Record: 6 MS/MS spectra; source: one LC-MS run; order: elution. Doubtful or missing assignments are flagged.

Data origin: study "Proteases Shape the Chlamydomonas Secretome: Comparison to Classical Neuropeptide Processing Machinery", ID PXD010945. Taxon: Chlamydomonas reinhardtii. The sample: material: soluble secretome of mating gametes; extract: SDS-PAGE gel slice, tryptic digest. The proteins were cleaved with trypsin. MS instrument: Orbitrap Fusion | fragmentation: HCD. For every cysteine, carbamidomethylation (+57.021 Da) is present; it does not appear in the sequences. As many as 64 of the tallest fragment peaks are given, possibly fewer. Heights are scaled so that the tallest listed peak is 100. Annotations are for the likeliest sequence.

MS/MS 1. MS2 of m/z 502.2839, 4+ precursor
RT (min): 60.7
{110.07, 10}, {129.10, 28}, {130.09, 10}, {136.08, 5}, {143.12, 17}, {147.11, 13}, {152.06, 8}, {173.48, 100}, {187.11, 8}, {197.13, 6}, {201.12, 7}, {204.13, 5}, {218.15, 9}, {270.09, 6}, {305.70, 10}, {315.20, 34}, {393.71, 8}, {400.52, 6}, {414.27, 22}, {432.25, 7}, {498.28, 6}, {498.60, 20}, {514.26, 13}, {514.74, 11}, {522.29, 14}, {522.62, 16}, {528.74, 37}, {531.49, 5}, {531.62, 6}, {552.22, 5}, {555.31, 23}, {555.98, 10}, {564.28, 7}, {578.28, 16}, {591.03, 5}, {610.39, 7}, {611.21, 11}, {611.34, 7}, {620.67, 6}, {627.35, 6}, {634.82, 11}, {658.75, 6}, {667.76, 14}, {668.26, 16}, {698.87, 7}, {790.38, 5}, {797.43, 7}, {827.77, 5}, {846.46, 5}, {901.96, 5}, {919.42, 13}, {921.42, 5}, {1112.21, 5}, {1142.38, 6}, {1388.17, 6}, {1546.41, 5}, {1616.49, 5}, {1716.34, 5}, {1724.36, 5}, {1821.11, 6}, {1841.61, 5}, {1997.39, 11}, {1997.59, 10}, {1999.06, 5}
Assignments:
147.11: y1
218.15: y2
315.20: y3
414.27: y4
610.39: y6
305.70: y6 2+
514.26: b4
627.35: b5
790.38: b6
919.42: b7
528.74: b8 2+
578.28: b9 2+
634.82: b10 2+
698.87: b11 2+
498.60: b12 3+
531.62: b13 3+
846.46: b14 2+
620.67: b16 3+
129.10: y1-H2O
130.09: y1-NH3
201.12: y2-NH3
110.07: H immonium
Matches:
1. IREDLM(diox)EHVIKPVVPAK 90%
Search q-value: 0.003

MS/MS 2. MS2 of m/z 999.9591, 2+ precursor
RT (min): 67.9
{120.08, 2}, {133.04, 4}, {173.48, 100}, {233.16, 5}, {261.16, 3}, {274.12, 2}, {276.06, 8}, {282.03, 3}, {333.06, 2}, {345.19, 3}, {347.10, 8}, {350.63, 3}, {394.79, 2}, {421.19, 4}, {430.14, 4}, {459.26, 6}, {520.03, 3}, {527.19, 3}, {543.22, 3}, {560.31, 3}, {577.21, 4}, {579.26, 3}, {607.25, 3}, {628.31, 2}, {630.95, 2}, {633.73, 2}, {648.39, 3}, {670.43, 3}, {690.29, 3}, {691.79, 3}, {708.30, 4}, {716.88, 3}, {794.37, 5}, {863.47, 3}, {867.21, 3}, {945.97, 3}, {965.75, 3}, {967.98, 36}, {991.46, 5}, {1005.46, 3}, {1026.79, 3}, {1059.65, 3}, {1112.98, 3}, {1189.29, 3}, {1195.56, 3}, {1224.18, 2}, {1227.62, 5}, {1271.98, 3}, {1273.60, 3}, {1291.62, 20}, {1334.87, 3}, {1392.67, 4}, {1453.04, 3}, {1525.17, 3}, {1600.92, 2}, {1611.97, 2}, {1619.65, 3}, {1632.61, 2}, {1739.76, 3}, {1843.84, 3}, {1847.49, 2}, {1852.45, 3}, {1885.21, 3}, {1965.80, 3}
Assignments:
459.26: y5
560.31: y6
794.37: y8
1291.62: y13
1392.67: y14
261.16: b2
421.19: b3
607.25: b5
708.30: b6
1227.62: y13-CH4SO
1273.60: y13-H2O
690.29: b6-H2O
233.16: a2
579.26: a5
120.08: F immonium
133.04: C(cam) immonium
Matches:
1. FLCDATPGTEISM(ox)TGPTGK 90%
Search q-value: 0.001

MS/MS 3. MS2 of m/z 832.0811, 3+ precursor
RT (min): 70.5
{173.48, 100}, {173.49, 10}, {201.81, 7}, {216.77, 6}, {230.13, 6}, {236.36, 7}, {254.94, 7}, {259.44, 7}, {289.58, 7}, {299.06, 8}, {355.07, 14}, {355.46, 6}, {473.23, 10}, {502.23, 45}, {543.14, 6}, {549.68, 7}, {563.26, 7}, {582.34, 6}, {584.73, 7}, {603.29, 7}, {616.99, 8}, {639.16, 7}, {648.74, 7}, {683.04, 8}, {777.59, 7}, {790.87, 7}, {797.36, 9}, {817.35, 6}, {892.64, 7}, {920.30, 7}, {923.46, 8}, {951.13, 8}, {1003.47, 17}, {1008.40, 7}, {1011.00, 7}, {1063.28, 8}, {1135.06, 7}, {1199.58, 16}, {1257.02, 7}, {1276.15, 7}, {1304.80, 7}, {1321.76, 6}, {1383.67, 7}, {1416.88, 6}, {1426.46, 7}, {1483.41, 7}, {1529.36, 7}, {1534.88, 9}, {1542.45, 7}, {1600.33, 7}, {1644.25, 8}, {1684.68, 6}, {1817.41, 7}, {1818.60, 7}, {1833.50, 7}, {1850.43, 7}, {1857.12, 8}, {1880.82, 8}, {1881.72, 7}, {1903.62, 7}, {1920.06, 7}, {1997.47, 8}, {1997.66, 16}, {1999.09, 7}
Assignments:
1003.47: y10
502.23: y10 2+
1199.58: y12
473.23: b5
923.46: b11
603.29: y5-NH3
Matches:
1. SVTNAPAGGPAPSSVPVPGGDGSCVVR as its M+2 isotope 60%
2. anything else 40%

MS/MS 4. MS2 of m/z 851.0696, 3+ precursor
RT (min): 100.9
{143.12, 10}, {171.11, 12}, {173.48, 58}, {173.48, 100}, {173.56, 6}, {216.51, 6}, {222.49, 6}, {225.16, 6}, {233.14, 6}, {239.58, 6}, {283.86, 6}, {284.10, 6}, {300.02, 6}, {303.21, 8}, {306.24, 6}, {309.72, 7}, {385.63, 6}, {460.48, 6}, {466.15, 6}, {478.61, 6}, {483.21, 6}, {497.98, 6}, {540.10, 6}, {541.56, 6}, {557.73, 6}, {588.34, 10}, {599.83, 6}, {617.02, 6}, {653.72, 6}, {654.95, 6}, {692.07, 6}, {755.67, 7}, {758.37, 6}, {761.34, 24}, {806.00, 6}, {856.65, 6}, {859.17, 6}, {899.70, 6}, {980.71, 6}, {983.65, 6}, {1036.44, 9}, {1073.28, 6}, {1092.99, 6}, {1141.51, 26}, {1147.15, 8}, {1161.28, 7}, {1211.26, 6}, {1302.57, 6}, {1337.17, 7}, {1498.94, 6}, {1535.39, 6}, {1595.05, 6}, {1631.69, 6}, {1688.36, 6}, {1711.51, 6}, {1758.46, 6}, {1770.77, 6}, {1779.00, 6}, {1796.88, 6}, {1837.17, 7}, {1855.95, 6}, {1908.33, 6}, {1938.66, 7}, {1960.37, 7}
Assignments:
303.21: y2
588.34: y5
1036.44: y18 2+
1092.99: y19 2+
1141.51: y20 2+
761.34: y20 3+
171.11: b2
143.12: a2
Matches:
1. GLVPLSNTNGESW(ox)CM(ox)GLDGLDKR 35%
2. anything else 65%

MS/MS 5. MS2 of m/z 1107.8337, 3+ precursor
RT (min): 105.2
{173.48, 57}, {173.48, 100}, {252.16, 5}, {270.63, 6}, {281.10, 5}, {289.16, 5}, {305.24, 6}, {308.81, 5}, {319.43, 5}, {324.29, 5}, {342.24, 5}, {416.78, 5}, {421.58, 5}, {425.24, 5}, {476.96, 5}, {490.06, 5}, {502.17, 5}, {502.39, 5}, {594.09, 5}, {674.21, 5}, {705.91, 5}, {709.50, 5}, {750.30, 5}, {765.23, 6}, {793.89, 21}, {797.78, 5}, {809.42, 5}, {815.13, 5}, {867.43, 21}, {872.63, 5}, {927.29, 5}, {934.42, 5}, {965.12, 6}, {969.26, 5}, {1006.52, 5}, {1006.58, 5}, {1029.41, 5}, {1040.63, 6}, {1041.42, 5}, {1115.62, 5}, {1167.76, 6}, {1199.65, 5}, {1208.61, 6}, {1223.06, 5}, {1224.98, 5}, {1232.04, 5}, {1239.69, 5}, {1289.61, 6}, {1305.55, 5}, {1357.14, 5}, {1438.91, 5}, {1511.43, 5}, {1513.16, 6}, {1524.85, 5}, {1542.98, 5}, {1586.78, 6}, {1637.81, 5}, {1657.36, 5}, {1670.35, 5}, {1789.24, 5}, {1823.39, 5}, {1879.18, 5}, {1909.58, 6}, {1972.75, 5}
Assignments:
289.16: y2
1289.61: y13
1586.78: y16
793.89: y16 2+
867.43: y17 2+
Matches:
1. SSYTQDEDFTGADAVFPSLGGDSDAGQVTLNR as its M+1 isotope 60%
2. anything else 40%

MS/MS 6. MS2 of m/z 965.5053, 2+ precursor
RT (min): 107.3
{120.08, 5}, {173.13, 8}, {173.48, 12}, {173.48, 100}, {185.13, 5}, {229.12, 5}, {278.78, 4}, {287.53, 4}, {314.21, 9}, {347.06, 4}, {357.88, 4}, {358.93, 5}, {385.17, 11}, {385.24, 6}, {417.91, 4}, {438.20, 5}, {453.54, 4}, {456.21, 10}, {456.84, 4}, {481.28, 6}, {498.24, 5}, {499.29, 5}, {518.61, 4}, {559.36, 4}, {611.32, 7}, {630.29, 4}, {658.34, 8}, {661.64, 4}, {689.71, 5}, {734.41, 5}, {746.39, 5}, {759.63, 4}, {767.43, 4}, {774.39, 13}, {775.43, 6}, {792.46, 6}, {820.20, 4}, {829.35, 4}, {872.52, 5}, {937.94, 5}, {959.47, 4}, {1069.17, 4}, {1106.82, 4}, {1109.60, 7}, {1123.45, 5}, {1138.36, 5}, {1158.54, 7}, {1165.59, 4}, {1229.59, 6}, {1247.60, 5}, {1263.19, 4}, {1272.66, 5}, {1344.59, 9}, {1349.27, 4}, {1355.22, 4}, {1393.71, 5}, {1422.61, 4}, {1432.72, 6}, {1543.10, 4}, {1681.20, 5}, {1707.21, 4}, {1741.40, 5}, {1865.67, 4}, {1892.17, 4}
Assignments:
658.34: y7
314.21: b3
385.24: b4
499.29: b5
792.46: b8
1109.60: b11
1272.66: b12
185.13: y2-H2O
481.28: b5-H2O
775.43: b8-NH3
173.13: a2
Matches:
1. SLIANPPVGM(ox)IYPSAEALA 85%
2. anything else 15%
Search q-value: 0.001